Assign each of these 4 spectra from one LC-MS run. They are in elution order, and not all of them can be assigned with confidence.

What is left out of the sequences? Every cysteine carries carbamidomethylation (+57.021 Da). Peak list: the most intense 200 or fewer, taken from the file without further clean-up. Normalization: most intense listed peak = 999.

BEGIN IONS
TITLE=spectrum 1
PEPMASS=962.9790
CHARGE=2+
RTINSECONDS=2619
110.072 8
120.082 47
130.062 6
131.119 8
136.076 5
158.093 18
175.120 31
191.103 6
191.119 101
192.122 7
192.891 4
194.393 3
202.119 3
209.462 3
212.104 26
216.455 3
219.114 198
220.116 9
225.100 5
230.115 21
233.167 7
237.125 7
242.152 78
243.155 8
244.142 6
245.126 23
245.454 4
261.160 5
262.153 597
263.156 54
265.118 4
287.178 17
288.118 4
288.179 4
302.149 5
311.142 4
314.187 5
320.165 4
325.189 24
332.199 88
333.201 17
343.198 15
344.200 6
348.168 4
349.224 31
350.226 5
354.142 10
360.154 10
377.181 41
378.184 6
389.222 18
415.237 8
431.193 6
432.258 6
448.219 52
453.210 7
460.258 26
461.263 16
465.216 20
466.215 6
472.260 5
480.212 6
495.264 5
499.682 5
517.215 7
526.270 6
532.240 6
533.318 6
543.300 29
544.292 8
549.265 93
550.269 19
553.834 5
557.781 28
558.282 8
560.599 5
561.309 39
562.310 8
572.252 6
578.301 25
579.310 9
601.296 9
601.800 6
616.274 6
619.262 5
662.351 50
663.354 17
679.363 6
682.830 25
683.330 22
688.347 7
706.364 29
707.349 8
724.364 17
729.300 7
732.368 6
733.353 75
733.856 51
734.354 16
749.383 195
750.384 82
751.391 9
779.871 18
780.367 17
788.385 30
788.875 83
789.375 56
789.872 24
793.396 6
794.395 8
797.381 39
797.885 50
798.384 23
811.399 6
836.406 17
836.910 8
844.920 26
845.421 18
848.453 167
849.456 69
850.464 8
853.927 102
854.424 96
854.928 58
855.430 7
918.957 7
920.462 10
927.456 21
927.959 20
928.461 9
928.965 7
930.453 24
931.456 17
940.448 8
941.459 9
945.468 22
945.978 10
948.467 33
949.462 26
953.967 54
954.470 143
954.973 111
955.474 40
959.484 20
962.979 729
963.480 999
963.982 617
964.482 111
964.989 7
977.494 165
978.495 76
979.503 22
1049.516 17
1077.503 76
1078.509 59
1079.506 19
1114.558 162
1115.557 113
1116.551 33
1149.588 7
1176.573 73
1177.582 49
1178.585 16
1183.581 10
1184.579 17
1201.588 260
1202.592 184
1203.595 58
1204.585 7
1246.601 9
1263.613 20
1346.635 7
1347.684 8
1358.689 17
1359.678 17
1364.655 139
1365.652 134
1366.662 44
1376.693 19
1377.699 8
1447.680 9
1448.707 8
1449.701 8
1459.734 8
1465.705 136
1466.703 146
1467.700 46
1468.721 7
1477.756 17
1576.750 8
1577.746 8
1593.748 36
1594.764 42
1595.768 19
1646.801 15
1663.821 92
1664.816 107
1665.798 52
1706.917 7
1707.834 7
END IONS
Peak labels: 175.12 -> y1 +R, 262.15 -> y2 +S, 377.18 -> y3 +D, 448.22 -> y4 +A, 549.27 -> y5 +T, 662.35 -> y6 +L, 749.38 -> y7 +S, 848.45 -> y8 +V, 977.49 -> y9 +E, 1114.56 -> y10 +H, 557.78 -> y10 2+, 1201.59 -> y11 +S, 601.30 -> y11 2+, 1364.66 -> y12 +Y, 682.83 -> y12 2+, 1465.71 -> y13 +T, 733.35 -> y13 2+, 1593.75 -> y14 +Q, 797.38 -> y14 2+, 853.93 -> y15 2+ +L, 927.46 -> y16 2+ +F, 219.11 -> b2 +AF, 332.20 -> b3 +L, 460.26 -> b4 +Q, 561.31 -> b5 +T, 724.36 -> b6 +Y, 811.40 -> b7 +S, 948.47 -> b8 +H, 1077.50 -> b9 +E, 1176.57 -> b10 +V, 1263.61 -> b11 +S, 1376.69 -> b12 +L, 1477.76 -> b13 +T, 1663.82 -> b15 +AD, 158.09 -> y1-NH3, 244.14 -> y2-H2O, 245.13 -> y2-NH3, 360.15 -> y3-NH3, 431.19 -> y4-NH3, 532.24 -> y5-NH3, 959.48 -> y9-H2O, 1183.58 -> y11-H2O, 1346.64 -> y12-H2O, 1447.68 -> y13-H2O, 1576.75 -> y14-NH3, 788.39 -> y14-H2O 2+, 788.88 -> y14-NH3 2+, 844.92 -> y15-H2O 2+, 918.96 -> y16-NH3 2+, 314.19 -> b3-H2O, 543.30 -> b5-H2O, 706.36 -> b6-H2O, 707.35 -> b6-NH3, 793.40 -> b7-H2O, 930.45 -> b8-H2O, 1358.69 -> b12-H2O, 1459.73 -> b13-H2O, 191.12 -> a2, 920.46 -> a8, 1049.52 -> a9, 953.97 -> parent-H2O 2+, 954.47 -> parent-NH3 2+, 962.98 -> parent 2+, 202.12 -> internal QT-CO, 212.10 -> internal QT-H2O, 225.10 -> internal SH, 230.12 -> internal QT, 233.17 -> internal FL-CO, 237.13 -> internal TY-CO, 242.15 -> internal LQ, 261.16 -> internal FL, 265.12 -> internal TY, 325.19 -> internal LQT-H2O, 343.20 -> internal LQT, 354.14 -> internal SHE, 389.22 -> internal FLQ, 453.21 -> internal SHEV, 480.21 -> internal QTYS, 110.07 -> immonium H, 120.08 -> immonium F, 136.08 -> immonium Y, 192.12 -> a2 M+1, 220.12 -> b2 M+1, 243.16 -> internal LQ M+1, 263.16 -> y2 M+1, 333.20 -> b3 M+1, 344.20 -> internal LQT M+1, 378.18 -> y3 M+1, 461.26 -> b4 M+1, 550.27 -> y5 M+1, 558.28 -> y10 2+ M+1, 562.31 -> b5 M+1, 601.80 -> y11 2+ M+1, 663.35 -> y6 M+1, 683.33 -> y12 2+ M+1, 733.86 -> y13 2+ M+1, 734.35 -> y13 2+ M+2, 750.38 -> y7 M+1, 751.39 -> y7 M+2, 789.38 -> y14-NH3 2+ M+1, 789.87 -> y14-NH3 2+ M+2, 797.89 -> y14 2+ M+1, 798.38 -> y14 2+ M+2, 845.42 -> y15-H2O 2+ M+1, 849.46 -> y8 M+1, 850.46 -> y8 M+2, 854.42 -> y15 2+ M+1, 854.93 -> y15 2+ M+2, 855.43 -> y15 2+ M+3, 927.96 -> y16 2+ M+1, 928.46 -> y16 2+ M+2, 928.97 -> y16 2+ M+3, 931.46 -> b8-H2O M+1, 949.46 -> b8 M+1, 954.97 -> parent-NH3 2+ M+1, 955.47 -> parent-NH3 2+ M+2, 963.48 -> parent 2+ M+1, 963.98 -> parent 2+ M+2, 964.48 -> parent 2+ M+3, 978.50 -> y9 M+1, 979.50 -> y9 M+2, 1078.51 -> b9 M+1, 1079.51 -> b9 M+2, 1115.56 -> y10 M+1, 1177.58 -> b10 M+1, 1178.59 -> b10 M+2, 1202.59 -> y11 M+1, 1203.60 -> y11 M+2, 1365.65 -> y12 M+1, 1366.66 -> y12 M+2, 1377.70 -> b12 M+1, 1466.70 -> y13 M+1, 1467.70 -> y13 M+2, 1577.75 -> y14-NH3 M+1, 1594.76 -> y14 M+1, 1595.77 -> y14 M+2, 1664.82 -> b15 M+1
Interpretation: AFLQTYSHEVSLTADSR
Posterior probability: 0.99
Close rivals: nothing close
Chemical formula: C84H129N23O29; Monoisotopic mass: 1923.9327 Da; Error: +5.6 ppm; Share of listed intensity explained: 93%

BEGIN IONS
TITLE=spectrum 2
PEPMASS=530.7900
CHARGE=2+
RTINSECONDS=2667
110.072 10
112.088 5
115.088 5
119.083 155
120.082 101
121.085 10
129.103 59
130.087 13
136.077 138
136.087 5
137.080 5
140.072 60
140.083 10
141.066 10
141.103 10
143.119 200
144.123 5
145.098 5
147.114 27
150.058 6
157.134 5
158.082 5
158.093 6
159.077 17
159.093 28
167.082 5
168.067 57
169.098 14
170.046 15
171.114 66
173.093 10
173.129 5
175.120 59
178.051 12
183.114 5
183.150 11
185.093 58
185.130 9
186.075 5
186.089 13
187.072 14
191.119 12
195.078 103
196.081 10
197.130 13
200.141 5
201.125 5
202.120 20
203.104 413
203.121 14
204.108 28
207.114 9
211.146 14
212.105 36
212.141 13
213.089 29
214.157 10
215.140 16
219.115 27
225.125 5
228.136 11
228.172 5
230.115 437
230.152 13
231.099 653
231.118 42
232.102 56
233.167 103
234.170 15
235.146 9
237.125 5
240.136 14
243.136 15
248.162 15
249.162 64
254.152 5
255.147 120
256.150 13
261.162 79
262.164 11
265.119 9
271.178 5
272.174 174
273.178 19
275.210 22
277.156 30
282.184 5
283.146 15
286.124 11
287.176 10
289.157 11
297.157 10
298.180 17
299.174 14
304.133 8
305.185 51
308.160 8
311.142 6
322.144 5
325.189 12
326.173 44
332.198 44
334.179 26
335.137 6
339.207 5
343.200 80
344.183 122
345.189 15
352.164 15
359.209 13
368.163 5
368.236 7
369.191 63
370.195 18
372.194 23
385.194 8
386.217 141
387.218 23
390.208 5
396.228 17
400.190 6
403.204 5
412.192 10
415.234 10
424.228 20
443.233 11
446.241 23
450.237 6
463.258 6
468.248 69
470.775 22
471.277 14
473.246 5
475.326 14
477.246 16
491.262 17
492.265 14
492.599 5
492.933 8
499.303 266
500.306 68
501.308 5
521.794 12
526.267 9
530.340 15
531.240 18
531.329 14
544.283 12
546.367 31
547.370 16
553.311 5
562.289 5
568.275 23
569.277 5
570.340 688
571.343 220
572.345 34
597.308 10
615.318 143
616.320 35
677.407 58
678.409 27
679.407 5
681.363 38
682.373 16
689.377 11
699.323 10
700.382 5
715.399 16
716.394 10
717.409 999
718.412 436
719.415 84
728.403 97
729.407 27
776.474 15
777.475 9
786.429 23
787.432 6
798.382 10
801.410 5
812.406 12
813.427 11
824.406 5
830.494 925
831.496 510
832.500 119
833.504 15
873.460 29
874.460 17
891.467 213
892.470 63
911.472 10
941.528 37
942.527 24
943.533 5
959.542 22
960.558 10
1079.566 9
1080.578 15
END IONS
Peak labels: 175.12 -> y1 +R, 272.17 -> y2 +P, 386.22 -> y3 +N, 499.30 -> y4 +L, 570.34 -> y5 +A, 717.41 -> y6 +F, 359.21 -> y6 2+, 830.49 -> y7 +L, 959.54 -> y8 +Q(+0.98), 231.10 -> b2 +TQ(+0.98), 344.18 -> b3 +L, 562.29 -> b5 +FA, 158.09 -> y1-NH3, 255.15 -> y2-NH3, 369.19 -> y3-NH3, 553.31 -> y5-NH3, 700.38 -> y6-NH3, 213.09 -> b2-H2O, 326.17 -> b3-H2O, 473.25 -> b4-H2O, 544.28 -> b5-H2O, 203.10 -> a2, 521.79 -> parent-H2O 2+, 157.13 -> internal AL-CO, 185.13 -> internal AL, 191.12 -> internal FA-CO, 200.14 -> internal LN-CO, 212.11 -> internal NP, 215.14 -> internal Q(+0.98)L-CO, 219.12 -> internal FA, 228.14 -> internal LN, 233.17 -> internal LF-CO, 243.14 -> internal Q(+0.98)L, 261.16 -> internal LF, 299.17 -> internal ALN, 325.19 -> internal LNP, 332.20 -> internal LFA, 390.21 -> internal Q(+0.98)LF, 396.23 -> internal ALNP, 446.24 -> internal FALN, 112.09 -> immonium R-NH3, 120.08 -> immonium F, 121.09 -> immonium F M+1, 204.11 -> a2 M+1, 232.10 -> b2 M+1, 234.17 -> internal LF-CO M+1, 256.15 -> y2-NH3 M+1, 262.16 -> internal LF M+1, 273.18 -> y2 M+1, 345.19 -> b3 M+1, 370.20 -> y3-NH3 M+1, 387.22 -> y3 M+1, 500.31 -> y4 M+1, 501.31 -> y4 M+2, 571.34 -> y5 M+1, 572.35 -> y5 M+2, 718.41 -> y6 M+1, 719.42 -> y6 M+2, 831.50 -> y7 M+1, 832.50 -> y7 M+2, 833.50 -> y7 M+3
Interpretation: TQ(+0.98)LFALNPR
Posterior probability: 0.80
Close rivals: TQLFALNPR picked at isotope +1 (prob. 0.10)
Either deamidation, or the instrument picked a heavier isotope.

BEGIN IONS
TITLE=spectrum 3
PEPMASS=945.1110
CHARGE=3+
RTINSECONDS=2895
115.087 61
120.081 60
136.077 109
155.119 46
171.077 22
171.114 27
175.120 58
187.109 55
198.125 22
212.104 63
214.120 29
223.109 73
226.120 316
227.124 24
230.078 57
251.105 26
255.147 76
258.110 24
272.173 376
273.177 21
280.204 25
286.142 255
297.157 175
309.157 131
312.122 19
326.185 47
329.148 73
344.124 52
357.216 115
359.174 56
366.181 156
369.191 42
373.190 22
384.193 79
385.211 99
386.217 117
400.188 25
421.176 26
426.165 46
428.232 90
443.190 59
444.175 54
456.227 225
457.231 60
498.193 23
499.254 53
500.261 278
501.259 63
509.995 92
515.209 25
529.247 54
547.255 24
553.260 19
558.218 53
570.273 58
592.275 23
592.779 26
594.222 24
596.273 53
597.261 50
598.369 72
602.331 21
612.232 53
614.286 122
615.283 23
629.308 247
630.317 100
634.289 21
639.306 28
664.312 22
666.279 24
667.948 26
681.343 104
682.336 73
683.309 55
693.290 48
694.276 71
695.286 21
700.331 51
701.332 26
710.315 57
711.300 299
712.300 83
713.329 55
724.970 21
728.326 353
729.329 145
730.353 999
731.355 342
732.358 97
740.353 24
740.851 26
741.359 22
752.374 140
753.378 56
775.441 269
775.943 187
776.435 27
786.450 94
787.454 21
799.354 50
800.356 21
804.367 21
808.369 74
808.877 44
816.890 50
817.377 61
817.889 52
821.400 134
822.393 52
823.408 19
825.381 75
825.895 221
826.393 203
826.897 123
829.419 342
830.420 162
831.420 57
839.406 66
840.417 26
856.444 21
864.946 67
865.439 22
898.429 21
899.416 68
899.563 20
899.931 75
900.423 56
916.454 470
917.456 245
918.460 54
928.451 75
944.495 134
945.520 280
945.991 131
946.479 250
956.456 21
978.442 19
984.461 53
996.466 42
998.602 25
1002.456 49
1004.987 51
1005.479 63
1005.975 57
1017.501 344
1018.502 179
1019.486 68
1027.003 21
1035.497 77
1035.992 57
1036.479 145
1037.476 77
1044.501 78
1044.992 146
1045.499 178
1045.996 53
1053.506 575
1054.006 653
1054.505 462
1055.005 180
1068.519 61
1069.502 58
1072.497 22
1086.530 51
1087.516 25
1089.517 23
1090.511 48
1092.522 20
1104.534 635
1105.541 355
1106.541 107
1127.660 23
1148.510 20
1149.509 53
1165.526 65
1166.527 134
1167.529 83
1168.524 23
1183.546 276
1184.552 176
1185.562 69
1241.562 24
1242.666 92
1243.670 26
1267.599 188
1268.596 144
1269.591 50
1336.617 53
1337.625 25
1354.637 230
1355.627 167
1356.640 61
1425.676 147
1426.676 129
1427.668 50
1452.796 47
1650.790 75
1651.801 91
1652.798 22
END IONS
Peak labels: 175.12 -> y1 +R, 272.17 -> y2 +P, 386.22 -> y3 +N, 500.26 -> y4 +N, 629.31 -> y5 +E, 730.35 -> y6 +T, 829.42 -> y7 +V, 916.45 -> y8 +S, 1017.50 -> y9 +T, 1104.53 -> y10 +S, 1267.60 -> y11 +Y, 1354.64 -> y12 +S, 1425.68 -> y13 +A, 1650.79 -> y15 +PQ, 825.90 -> y15 2+, 956.46 -> y17 2+ +NF, 1004.99 -> y18 2+ +P, 1053.51 -> y19 2+ +P, 171.11 -> b2 +VA, 286.14 -> b3 +D, 385.21 -> b4 +V, 499.25 -> b5 +N, 614.29 -> b6 +D, 728.33 -> b7 +N, 825.38 -> b8 +P, 1036.48 -> b10 +PN, 1183.55 -> b11 +F, 255.15 -> y2-NH3, 369.19 -> y3-NH3, 1086.53 -> y10-H2O, 1087.52 -> y10-NH3, 1336.62 -> y12-H2O, 816.89 -> y15-H2O 2+, 817.38 -> y15-NH3 2+, 996.47 -> y18-NH3 2+, 1044.50 -> y19-H2O 2+, 1044.99 -> y19-NH3 2+, 596.27 -> b6-H2O, 597.26 -> b6-NH3, 710.32 -> b7-H2O, 711.30 -> b7-NH3, 1165.53 -> b11-H2O, 1166.53 -> b11-NH3, 357.22 -> a4, 700.33 -> a7, 187.11 -> internal SV, 198.13 -> internal PQ-CO, 212.10 -> internal NP, 214.12 -> internal VN, 223.11 -> internal SY-CO, 226.12 -> internal PQ, 230.08 -> internal ND, 251.11 -> internal SY, 297.16 -> internal PQA, 309.16 -> internal NPP, 329.15 -> internal DVN, 344.12 -> internal NDN, 359.17 -> internal PNF, 373.19 -> internal FPQ, 384.19 -> internal PQAS, 400.19 -> internal ADVN, 443.19 -> internal VNDN, 444.18 -> internal DVND, 456.23 -> internal PPNF, 547.26 -> internal PQASY, 634.29 -> internal PQASYS, 681.34 -> internal PPNFPQ, 120.08 -> immonium F, 136.08 -> immonium Y, 227.12 -> internal PQ M+1, 273.18 -> y2 M+1, 457.23 -> internal PPNF M+1, 501.26 -> y4 M+1, 630.32 -> y5 M+1, 701.33 -> a7 M+1, 712.30 -> b7-NH3 M+1, 729.33 -> b7 M+1, 731.36 -> y6 M+1, 732.36 -> y6 M+2, 826.39 -> y15 2+ M+1, 826.90 -> y15 2+ M+2, 830.42 -> y7 M+1, 831.42 -> y7 M+2, 917.46 -> y8 M+1, 918.46 -> y8 M+2, 1018.50 -> y9 M+1, 1037.48 -> b10 M+1, 1045.50 -> y19-NH3 2+ M+1, 1046.00 -> y19-NH3 2+ M+2, 1054.01 -> y19 2+ M+1, 1054.51 -> y19 2+ M+2, 1055.01 -> y19 2+ M+3, 1105.54 -> y10 M+1, 1106.54 -> y10 M+2, 1167.53 -> b11-NH3 M+1, 1168.52 -> b11-NH3 M+2, 1184.55 -> b11 M+1, 1185.56 -> b11 M+2, 1268.60 -> y11 M+1, 1269.59 -> y11 M+2, 1337.63 -> y12-H2O M+1, 1426.68 -> y13 M+1, 1427.67 -> y13 M+2, 1651.80 -> y15 M+1, 1652.80 -> y15 M+2
Interpretation: VADVNDNPPNFPQASYSTSVTENNPR
Posterior probability: 0.99
Close rivals: nothing close
Chemical formula: C120H181N35O45; Monoisotopic mass: 2832.2951 Da; Error: +5.7 ppm; Share of listed intensity explained: 73%

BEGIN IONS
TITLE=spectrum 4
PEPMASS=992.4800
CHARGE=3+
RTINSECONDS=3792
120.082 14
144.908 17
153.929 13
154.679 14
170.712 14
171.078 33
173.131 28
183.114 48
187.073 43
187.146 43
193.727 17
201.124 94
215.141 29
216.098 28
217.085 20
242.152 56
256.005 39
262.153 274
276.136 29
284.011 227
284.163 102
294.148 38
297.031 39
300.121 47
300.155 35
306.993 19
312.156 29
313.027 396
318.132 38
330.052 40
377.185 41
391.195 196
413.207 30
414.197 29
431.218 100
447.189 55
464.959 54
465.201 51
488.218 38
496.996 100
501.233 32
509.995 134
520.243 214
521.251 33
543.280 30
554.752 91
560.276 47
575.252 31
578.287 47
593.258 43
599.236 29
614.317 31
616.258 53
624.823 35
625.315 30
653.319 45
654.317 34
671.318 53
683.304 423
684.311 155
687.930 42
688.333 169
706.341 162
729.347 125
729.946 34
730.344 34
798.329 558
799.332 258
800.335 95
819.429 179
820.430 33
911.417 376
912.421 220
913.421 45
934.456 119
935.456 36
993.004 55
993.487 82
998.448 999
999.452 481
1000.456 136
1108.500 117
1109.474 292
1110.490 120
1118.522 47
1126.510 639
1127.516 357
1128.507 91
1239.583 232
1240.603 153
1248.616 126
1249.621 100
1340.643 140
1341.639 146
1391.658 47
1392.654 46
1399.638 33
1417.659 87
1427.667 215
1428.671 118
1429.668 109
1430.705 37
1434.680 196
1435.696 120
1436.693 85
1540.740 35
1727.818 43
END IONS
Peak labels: 262.15 -> y2 +SR, 391.20 -> y3 +E, 520.24 -> y4 +E, 683.30 -> y5 +Y, 798.33 -> y6 +D, 911.42 -> y7 +L, 998.45 -> y8 +S, 1126.51 -> y9 +Q, 1239.58 -> y10 +L, 1340.64 -> y11 +T, 1427.67 -> y12 +S, 1540.74 -> y13 +I, 201.12 -> b2 +IS, 431.22 -> b4 +ET, 578.29 -> b5 +F, 706.34 -> b6 +Q, 819.43 -> b7 +L, 934.46 -> b8 +D, 1248.62 -> b11 +SNL, 1434.68 -> b13 +GE, 1108.50 -> y9-H2O, 1109.47 -> y9-NH3, 554.75 -> y9-H2O 2+, 183.11 -> b2-H2O, 312.16 -> b3-H2O, 413.21 -> b4-H2O, 560.28 -> b5-H2O, 688.33 -> b6-H2O, 1118.52 -> b10-NH3, 1417.66 -> b13-NH3, 173.13 -> a2, 187.07 -> internal GE, 187.15 -> internal TL-CO, 215.14 -> internal TL, 216.10 -> internal QS, 217.09 -> internal SE, 242.15 -> internal QL, 276.14 -> internal FQ, 300.12 -> internal SET-H2O, 300.16 -> internal LGE, 318.13 -> internal SET, 377.19 -> internal TFQ, 465.20 -> internal SETF, 120.08 -> immonium F, 521.25 -> y4 M+1, 684.31 -> y5 M+1, 799.33 -> y6 M+1, 800.34 -> y6 M+2, 820.43 -> b7 M+1, 912.42 -> y7 M+1, 913.42 -> y7 M+2, 935.46 -> b8 M+1, 999.45 -> y8 M+1, 1000.46 -> y8 M+2, 1127.52 -> y9 M+1, 1249.62 -> b11 M+1, 1341.64 -> y11 M+1, 1428.67 -> y12 M+1, 1429.67 -> y12 M+2
Interpretation: ISETFQLDSNLGEISTLQSLDYEESR picked at isotope +1
Posterior probability: 0.90
Close rivals: nothing close
Chemical formula: C127H200N32O50; Monoisotopic mass: 2973.4091 Da; Share of listed intensity explained: 75%

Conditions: The biological material was derived from Homo sapiens. The peptides come from proteins digested with trypsin. The fragmentation method was HCD.